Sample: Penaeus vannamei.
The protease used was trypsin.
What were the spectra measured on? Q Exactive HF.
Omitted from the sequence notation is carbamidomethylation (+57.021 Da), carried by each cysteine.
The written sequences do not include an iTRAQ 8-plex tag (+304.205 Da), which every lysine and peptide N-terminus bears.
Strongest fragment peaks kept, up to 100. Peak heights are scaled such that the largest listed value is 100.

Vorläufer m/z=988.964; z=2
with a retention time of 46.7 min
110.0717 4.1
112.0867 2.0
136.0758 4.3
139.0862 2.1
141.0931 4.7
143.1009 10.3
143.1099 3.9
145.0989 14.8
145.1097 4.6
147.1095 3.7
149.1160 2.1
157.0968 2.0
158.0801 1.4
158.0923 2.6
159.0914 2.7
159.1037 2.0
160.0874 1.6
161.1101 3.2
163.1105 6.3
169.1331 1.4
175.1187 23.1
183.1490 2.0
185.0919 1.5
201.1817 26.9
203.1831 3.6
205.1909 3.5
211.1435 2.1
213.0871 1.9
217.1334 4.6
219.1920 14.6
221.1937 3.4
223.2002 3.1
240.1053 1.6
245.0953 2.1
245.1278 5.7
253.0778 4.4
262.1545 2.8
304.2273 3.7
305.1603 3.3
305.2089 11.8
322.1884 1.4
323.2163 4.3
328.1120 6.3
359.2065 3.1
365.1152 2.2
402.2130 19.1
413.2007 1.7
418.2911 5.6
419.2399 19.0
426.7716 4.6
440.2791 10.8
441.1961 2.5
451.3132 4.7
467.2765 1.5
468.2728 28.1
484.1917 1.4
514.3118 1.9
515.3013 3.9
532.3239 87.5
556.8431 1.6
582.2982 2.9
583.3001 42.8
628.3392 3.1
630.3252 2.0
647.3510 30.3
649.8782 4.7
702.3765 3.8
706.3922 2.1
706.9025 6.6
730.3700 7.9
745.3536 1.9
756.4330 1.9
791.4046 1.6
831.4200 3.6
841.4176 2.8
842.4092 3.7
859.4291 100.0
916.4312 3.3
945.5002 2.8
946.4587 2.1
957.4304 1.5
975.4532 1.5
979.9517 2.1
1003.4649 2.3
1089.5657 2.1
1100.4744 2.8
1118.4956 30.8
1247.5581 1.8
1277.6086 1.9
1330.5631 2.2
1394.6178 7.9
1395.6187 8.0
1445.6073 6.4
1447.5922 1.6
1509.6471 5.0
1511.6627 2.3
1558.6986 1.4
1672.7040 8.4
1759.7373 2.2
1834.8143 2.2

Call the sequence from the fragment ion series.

At charge 2+, a precursor m/z of 988.964 gives a neutral mass of 1975.913 Da.

The y series is read from the C-terminus and starts from water plus a proton (19.018):
y1 175.1187: +156.1009 = R
y2 322.1884: +147.0697 = F
y3 419.2399: +97.0515 = P
y4 532.3239: +113.0840 = L/I
y5 647.3510: +115.0271 = D
y(n) 1247.5581: +600.2071 = an unresolved gap
y(n) 1394.6178: +147.0597 = F
y(n) 1509.6471: +115.0293 = D
From the final y ion to the whole peptide (MH+): 467.27 = Y with the terminal +304.21

The b ladder begins at 1.007 (a proton) and is read from the N-terminus:
b1 468.2728: +467.2655 = Y with the terminal +304.21
b2 583.3001: +115.0273 = D
b3 730.3700: +147.0699 = F
b4 859.4291: +129.0591 = E
b5 916.4312: +57.0021 = G
b6 1003.4649: +87.0337 = S
b7 1118.4956: +115.0307 = D
b9 1330.5631: +212.0675 = a gap that fits D + P (order open)
b10 1445.6073: +115.0442 = D
b11 1558.6986: +113.0913 = L/I
Going from the last b ion to the whole peptide (MH+ minus water): 400.21 = an unresolved gap

These singly charged ions give only part of the sequence: YDFEGSD{212.0675}DLPFR. L = Leu or Ile.

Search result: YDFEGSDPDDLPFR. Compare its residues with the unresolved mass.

The gap of 212.0675 is PD, calculated 212.080.
Calculated mass 1975.911 Da; observed 1975.913 Da.

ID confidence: 99%
Annotated peaks: b4+ = 859.4291; y4+ = 532.3239; b2+ = 583.3001; b7+ = 1118.4956; y5+ = 647.3510; b1+ = 468.2728; y1+ = 175.1187; y3-NH3+ = 402.2130; y3+ = 419.2399; a1+ = 440.2791; y12+ isotope = 1395.6187; b3+ = 730.3700; y12+ = 1394.6178; b10+ = 1445.6073; internal DPD = 328.1120; internal PF = 245.1278; y13+ = 1509.6471; internal PF-CO = 217.1334; Imm-Y = 136.0758; y4-NH3+ = 515.3013; a3+ = 702.3765; y7-NH3+ = 842.4092; a4+ = 831.4200; b5+ = 916.4312; y2-NH3+ = 305.1603; b4-H2O+ = 841.4176; b7-H2O+ = 1100.4744; y1-NH3+ = 158.0923; internal PDDL = 441.1961; b6+ = 1003.4649; b9+ = 1330.5631; parent-H2O++ = 979.9517; internal LP = 211.1435; Imm-R-NH3 = 112.0867; internal LP-CO = 183.1490; y5-NH3+ = 630.3252; y4-H2O+ = 514.3118; y6-NH3+ = 745.3536; internal DP = 213.0871; y11+ = 1247.5581; y8-NH3+ = 957.4304; internal DP-CO = 185.0919; y2+ = 322.1884; b11+ = 1558.6986